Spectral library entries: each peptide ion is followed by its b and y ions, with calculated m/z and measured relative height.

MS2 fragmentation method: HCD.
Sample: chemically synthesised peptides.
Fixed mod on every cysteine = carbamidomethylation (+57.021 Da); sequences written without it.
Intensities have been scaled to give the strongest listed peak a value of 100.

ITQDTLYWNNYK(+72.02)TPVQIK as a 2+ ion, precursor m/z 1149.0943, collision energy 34
147.113 14 y1
215.139 7 b2
260.197 9 y2
343.198 9 b3
388.255 19 y3
458.225 5 b4
559.272 10 b5
584.377 100 y5
685.424 23 y6
885.540 14 y7
1162.647 14 y9
1276.690 16 y10
1462.769 18 y11
1625.832 14 y12

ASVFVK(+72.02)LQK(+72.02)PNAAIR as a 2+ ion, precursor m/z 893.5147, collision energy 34
159.076 3 b2
175.119 24 y1
258.145 19 b3
288.203 5 y2
359.240 8 y3
405.213 18 b4
430.277 4 y4
473.274 1 b8^2
485.277 1 y8^2
504.282 6 b5
541.819 1 y9^2
544.320 3 y5
641.373 100 y6
641.878 2 y10^2
704.398 4 b6
817.482 2 b7
841.489 48 y7
945.540 1 b8
969.548 69 y8
1082.632 76 y9
1145.656 1 b9
1282.748 70 y10
1381.816 23 y11
1528.885 9 y12

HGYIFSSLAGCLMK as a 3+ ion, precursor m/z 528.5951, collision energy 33
147.113 15 y1
195.088 14 b2
278.153 18 y2
309.655 5 b5^2
358.151 36 b3
391.237 9 y3
453.229 2 b8^2
471.235 78 b4
551.268 10 y4
608.289 64 y5
618.303 27 b5
679.327 100 y6
705.336 7 b6
792.367 18 b7
792.411 9 y7
879.443 13 y8
905.452 6 b8
966.475 8 y9

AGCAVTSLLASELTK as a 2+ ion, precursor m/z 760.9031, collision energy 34
129.066 5 b2
147.113 17 y1
248.160 10 y2
289.096 57 b3
360.134 34 b4
361.245 9 y3
459.202 11 b5
490.287 11 y4
577.319 23 y5
648.356 28 y6
761.440 50 y7
874.524 18 y8
961.556 36 y9
1062.604 100 y10
1161.672 30 y11
1232.710 20 y12

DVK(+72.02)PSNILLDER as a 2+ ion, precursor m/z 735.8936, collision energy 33
175.119 13 y1
215.103 5 b2
304.162 28 y2
357.177 4 b6^2
415.219 15 b3
419.188 3 y3
470.261 2 b8^2
528.788 2 y9^2
532.273 5 y4
628.846 6 y10^2
645.357 8 y5
872.484 3 y7
959.516 8 y8
1056.568 100 y9
1256.684 5 y10

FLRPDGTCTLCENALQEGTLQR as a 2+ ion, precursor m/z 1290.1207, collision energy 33
175.119 24 y1
303.178 10 y2
417.261 26 b3
574.331 34 y5
629.341 100 b5
831.432 7 y7
944.516 8 y8
1129.596 15 y10
1161.572 6 b10
1792.832 7 y15
1950.901 27 y17

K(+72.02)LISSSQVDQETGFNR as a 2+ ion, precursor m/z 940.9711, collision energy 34
175.119 25 y1
314.207 92 b2
427.292 50 b3
493.252 13 y4
594.299 20 y5
723.342 24 y6
851.401 51 y7
966.428 56 y8
1065.496 25 y9
1193.555 21 y10
1280.587 47 y11
1367.619 47 y12
1454.651 100 y13
1567.735 49 y14

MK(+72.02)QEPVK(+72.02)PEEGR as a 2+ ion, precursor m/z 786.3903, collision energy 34
175.119 9 y1
232.140 9 y2
332.164 33 b2
361.183 6 y3
394.201 1 y6^2
460.222 17 b3
490.226 1 y4
492.261 6 y8^2
587.278 48 y5
589.265 7 b4
785.386 1 b6
787.394 18 y6
886.463 5 y7
983.516 100 y8
985.502 2 b7
1112.558 27 y9
1240.617 33 y10
1440.733 1 y11

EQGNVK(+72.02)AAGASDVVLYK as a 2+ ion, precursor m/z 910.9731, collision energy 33
147.113 20 y1
258.108 15 b2
310.176 24 y2
315.130 3 b3
423.260 30 y3
429.173 9 b4
522.329 22 y4
528.241 12 b5
621.397 17 y5
728.357 5 b6
736.424 4 y6
799.394 6 b7
823.456 18 y7
894.493 8 y8
951.515 67 y9
1022.552 68 y10
1093.589 100 y11
1200.549 5 b12
1293.705 86 y12
1392.773 15 y13
1563.838 10 y15